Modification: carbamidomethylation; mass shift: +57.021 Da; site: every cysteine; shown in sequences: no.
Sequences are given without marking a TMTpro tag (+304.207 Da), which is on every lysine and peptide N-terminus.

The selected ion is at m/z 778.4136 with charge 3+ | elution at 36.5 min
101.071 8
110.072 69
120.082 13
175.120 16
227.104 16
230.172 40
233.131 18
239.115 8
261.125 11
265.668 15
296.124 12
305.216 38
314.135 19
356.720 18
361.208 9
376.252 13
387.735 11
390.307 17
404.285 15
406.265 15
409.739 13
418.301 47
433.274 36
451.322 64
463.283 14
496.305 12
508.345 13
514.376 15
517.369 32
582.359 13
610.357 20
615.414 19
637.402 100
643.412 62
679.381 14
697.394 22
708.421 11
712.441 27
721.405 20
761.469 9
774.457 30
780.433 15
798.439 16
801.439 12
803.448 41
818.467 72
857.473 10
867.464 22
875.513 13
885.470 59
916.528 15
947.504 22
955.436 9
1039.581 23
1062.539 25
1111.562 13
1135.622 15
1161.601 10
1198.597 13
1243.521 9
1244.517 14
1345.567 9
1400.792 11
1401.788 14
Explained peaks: y1 (451.322) | y2 (637.402) | y3 (774.457) | y3++ (387.735) | y4 (875.513) | y6 (1135.622) | b1 (406.265) | b2 (463.283) | b3 (610.357) | b4 (697.394) | b5 (798.439) | b6 (885.470) | b8 (1111.562) | b9 (1198.597) | b4-H2O (679.381) | b5-H2O (780.433) | b6-H2O (867.464) | a3 (582.359) | a6 (857.473) | internal SPE-H2O (296.124) | internal SPE (314.135) | imm(H) (110.072) | imm(F) (120.082) | cleaved tag (305.216)
Plausible peptides:
  TGFSTSPESPYTHWK, probability 99%
PTMs: only the fixed ones | Elemental formula: C95[13C]14H159N21[15N]4O31 | Calculated monoisotopic mass: 2332.1985 Da | Precursor mass error: +8.8 ppm | Matched intensity: 44% | Cleavages seen: 12 of 14 | Protein: Protein arginine N-methyltransferase 1 (Prmt1, Q9JIF0) | Observed mass: 2332.219 Da | Order taken from the database: P7-E8, P10-Y11

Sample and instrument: The sample was prepared from Mus musculus. The sample: material: medial prefrontal cortex. Digestion: trypsin. Instrument = Orbitrap Fusion Lumos.